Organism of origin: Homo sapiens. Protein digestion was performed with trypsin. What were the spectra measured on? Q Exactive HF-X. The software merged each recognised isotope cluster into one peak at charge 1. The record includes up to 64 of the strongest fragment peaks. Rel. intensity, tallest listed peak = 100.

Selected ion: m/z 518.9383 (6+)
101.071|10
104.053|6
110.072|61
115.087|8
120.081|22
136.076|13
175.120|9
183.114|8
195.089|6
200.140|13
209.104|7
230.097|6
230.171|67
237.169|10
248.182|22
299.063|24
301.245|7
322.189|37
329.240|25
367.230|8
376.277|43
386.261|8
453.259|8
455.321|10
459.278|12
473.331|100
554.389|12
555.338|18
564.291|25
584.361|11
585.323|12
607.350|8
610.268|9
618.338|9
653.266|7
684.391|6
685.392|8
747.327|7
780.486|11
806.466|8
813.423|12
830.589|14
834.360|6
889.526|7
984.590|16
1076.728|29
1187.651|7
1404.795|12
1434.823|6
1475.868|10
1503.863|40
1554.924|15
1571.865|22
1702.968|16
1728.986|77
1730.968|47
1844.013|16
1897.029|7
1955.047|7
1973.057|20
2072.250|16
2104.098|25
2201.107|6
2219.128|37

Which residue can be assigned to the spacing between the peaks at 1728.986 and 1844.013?
The step is 115.027; aspartate (D) has residue mass 115.027 and matches it.

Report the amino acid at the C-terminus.
That is lysine (K).

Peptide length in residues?
Its length is 23 residues.

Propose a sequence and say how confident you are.
LAHGGQVNLDMEDHRDEDFVK[TMT6plex]PK[TMT6plex]
Match probability: 99%

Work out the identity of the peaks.
- 376.277: y1
- 473.331: y2
- 237.169: y2^2
- 830.589: y3
- 1076.728: y5
- 1728.986: y10
- 1844.013: y11
- 1973.057: y12
- 2104.098: y13
- 2219.128: y14
- 322.189: b3
- 564.291: b6
- 455.321: y2-H2O
- 1955.047: y12-H2O
- 2201.107: y14-H2O
- 195.089: internal HG
- 209.104: internal AH
- 554.389: internal VK[TMT6plex]P
- 101.071: Q immonium
- 104.053: M immonium
- 110.072: H immonium
- 120.081: F immonium
- 230.171: cleaved tag

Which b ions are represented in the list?
b3 and b6.

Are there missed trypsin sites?
Yes; the enzyme missed 1, after R15.

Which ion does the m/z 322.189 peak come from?
The identity of the m/z 322.189 peak is b3: the first 3 residues (LAH), charge 1+.

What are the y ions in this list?
y1, y2, y3, y5, y10, y11, y12, y13 and y14.